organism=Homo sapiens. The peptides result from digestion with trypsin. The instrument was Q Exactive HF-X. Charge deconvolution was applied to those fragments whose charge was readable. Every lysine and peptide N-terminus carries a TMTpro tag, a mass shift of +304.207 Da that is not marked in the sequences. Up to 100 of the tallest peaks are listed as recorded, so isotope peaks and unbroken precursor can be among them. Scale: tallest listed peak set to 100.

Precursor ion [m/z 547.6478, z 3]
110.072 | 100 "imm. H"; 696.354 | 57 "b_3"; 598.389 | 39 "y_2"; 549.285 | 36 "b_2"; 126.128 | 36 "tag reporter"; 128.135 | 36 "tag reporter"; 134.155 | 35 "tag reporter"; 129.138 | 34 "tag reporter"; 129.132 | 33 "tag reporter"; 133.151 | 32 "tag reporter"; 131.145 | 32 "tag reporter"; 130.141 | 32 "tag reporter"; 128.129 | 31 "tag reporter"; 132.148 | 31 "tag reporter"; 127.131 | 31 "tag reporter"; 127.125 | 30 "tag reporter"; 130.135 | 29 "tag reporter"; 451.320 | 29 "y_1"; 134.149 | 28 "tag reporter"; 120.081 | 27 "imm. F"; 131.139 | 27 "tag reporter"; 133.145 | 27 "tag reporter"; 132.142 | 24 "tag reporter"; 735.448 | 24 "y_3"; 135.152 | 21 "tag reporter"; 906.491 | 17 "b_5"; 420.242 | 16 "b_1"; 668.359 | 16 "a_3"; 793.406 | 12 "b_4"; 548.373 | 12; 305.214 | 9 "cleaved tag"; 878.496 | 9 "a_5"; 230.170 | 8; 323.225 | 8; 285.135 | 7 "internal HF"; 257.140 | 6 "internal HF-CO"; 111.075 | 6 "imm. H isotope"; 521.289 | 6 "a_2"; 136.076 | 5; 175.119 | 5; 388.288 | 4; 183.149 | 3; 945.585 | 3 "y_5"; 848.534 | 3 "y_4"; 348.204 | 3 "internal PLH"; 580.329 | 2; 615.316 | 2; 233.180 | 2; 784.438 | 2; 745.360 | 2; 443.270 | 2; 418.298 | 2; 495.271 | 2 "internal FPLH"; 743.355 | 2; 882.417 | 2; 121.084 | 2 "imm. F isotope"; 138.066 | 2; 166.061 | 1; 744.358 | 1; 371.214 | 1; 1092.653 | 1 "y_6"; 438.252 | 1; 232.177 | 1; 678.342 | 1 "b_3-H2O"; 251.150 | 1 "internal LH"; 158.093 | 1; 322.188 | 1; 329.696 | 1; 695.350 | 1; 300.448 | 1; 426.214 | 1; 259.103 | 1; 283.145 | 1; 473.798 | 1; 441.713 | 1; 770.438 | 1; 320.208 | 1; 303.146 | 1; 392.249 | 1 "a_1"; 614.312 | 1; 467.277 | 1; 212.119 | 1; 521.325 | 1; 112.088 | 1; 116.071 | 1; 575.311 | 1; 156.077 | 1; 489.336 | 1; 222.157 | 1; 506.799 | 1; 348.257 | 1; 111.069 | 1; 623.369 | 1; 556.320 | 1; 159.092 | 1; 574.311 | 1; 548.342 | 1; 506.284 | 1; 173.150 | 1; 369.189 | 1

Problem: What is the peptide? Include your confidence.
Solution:
  DEFPLHFK | high

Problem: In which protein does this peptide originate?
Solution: F-box only protein 40 (FBXO40, Q9UH90), residues 486 to 493.

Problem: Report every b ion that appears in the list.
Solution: b1, b2, b3, b4 and b5.

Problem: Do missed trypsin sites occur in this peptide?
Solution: No.